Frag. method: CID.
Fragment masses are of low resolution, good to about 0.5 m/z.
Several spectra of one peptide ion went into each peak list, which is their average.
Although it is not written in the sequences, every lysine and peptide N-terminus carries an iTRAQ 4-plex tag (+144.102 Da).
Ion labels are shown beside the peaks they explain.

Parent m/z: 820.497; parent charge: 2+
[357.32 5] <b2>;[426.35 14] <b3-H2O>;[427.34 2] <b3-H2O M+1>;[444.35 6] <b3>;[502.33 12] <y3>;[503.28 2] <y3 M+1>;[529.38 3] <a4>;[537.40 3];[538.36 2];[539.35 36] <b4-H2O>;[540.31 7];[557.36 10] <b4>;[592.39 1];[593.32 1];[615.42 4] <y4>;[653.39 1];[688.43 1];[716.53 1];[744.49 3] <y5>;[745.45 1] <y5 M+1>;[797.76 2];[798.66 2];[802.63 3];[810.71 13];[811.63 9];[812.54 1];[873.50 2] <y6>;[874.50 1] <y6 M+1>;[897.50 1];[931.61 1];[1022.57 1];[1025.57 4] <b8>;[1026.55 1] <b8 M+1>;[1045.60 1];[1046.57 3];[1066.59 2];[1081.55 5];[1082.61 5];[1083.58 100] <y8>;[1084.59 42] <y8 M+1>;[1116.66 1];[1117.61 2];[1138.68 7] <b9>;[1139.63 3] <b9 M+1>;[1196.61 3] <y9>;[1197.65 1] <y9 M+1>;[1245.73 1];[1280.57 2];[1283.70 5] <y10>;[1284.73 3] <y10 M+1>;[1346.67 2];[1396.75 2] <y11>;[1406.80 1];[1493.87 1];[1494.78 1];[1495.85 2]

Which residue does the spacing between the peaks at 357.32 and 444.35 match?
The residue matching the gap of 87.03 is serine (S), residue mass 87.03.

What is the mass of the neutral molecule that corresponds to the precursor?
The value is 1638.979 Da, the product of (m/z − 1.00728) and 2.

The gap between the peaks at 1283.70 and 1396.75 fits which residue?
Here the gap is 113.05, a match for leucine or isoleucine (L/I) with its residue mass of 113.08.

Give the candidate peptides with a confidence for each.
  VISIPLEELPNK (0.99)